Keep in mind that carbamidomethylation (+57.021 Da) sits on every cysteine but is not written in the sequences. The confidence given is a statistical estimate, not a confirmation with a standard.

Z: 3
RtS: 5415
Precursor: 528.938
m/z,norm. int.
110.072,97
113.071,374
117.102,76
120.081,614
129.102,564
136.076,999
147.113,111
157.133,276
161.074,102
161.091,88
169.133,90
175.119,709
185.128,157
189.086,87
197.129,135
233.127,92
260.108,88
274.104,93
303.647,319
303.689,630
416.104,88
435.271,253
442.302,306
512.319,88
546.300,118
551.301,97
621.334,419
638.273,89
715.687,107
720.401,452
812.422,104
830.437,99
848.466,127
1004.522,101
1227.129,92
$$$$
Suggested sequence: TSSTFNVQVADFIR - firm
Molecular formula: C70H109N19O23; Intensity explained: 34%; Backbone bonds with an ion: 7 of 13; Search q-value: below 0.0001; Measured neutral mass: 1583.792 Da
Matched peaks:
y1 175.12
y3 435.27
y5 621.33
y6 720.40
y7 848.47
b2 189.09
b6 638.27
a2 161.09
immonium F 120.08

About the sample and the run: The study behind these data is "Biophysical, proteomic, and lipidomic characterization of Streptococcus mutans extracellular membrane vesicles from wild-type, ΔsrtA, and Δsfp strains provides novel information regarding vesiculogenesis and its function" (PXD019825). The sample is from Streptococcus mutans serotype C. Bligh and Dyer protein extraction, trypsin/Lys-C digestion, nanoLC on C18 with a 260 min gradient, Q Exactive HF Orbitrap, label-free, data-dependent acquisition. Conditions of this sample: material: cytoplasmic membrane; medium: Terleckyj defined medium; genotype: wild type. Digestion of the proteins employed trypsin. Mass spectrometer used: Q Exactive HF.